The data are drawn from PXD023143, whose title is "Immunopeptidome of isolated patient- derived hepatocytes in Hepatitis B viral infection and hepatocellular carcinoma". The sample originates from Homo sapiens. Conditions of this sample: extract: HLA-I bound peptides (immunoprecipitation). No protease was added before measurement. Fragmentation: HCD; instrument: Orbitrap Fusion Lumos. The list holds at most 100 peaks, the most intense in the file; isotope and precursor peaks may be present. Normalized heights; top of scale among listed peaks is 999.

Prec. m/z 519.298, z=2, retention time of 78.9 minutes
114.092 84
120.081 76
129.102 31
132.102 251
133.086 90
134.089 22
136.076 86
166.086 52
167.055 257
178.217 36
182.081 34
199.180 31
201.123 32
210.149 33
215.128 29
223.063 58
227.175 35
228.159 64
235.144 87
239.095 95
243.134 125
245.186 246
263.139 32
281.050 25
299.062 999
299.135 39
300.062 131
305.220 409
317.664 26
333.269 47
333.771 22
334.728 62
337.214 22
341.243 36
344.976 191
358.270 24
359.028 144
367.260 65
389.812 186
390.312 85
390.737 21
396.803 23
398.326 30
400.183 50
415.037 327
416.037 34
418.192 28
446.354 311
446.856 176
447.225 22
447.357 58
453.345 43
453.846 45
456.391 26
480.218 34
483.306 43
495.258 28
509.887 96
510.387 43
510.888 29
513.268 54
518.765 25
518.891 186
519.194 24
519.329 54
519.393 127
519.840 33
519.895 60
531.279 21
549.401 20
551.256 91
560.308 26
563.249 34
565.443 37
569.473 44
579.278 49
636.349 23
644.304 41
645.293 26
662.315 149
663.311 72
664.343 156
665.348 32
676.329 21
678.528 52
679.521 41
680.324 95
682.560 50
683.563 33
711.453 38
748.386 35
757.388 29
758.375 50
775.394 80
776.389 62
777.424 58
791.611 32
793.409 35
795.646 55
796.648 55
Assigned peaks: 132.102: y1 +L, 245.186: y2 +L, 358.270: y3 +I, 263.139: b2 +VY, 579.278: b5 +TTN, 680.324: b6 +T, 793.409: b7 +I, 114.092: y1-H2O, 227.175: y2-H2O, 447.225: b4-H2O, 662.315: b6-H2O, 775.394: b7-H2O, 235.144: a2, 136.076: immonium Y
Best candidate: VYTTNTILL
Assignment confidence: very high
Elemental formula: C48H80N10O15 | Calculated monoisotopic mass: 1036.5805 Da | Matched intensity: 16% | Cleavages seen: 5 of 8 | Protein: Desmocollin-2 (DSC2, Q02487) | Organism: Homo sapiens | Measured neutral mass: 1036.581 Da | Order not fixed by the main ion series: V1-Y2, T3-N5